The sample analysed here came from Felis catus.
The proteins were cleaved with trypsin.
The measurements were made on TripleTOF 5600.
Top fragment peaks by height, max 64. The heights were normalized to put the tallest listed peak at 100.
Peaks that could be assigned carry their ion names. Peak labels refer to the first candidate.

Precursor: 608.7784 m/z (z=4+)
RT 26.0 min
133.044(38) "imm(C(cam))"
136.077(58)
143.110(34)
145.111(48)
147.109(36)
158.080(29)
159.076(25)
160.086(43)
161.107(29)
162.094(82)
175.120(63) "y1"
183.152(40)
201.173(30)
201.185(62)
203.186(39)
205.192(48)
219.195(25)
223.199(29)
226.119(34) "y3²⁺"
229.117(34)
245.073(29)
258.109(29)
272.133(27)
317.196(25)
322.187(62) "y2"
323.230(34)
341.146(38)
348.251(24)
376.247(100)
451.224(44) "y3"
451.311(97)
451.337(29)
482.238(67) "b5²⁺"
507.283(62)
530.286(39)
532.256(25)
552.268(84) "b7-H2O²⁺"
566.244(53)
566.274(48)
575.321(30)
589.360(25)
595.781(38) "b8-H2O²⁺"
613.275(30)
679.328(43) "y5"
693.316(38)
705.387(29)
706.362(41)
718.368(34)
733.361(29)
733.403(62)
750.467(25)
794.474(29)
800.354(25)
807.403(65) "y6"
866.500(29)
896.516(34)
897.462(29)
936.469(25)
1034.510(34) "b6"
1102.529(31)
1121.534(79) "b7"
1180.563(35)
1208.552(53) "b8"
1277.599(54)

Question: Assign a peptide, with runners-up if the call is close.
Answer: [+304.2054]-EREEDASSC[+57.0215]QEQLDEFR, probability 99%

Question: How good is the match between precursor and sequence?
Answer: Taking 608.7789 as the calculated m/z, the error equals -0.8 ppm.

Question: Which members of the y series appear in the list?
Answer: y1, y2, y3, y5 and y6.

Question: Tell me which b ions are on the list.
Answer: b5, b6, b7 and b8.

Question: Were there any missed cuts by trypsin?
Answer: 1, namely after R2.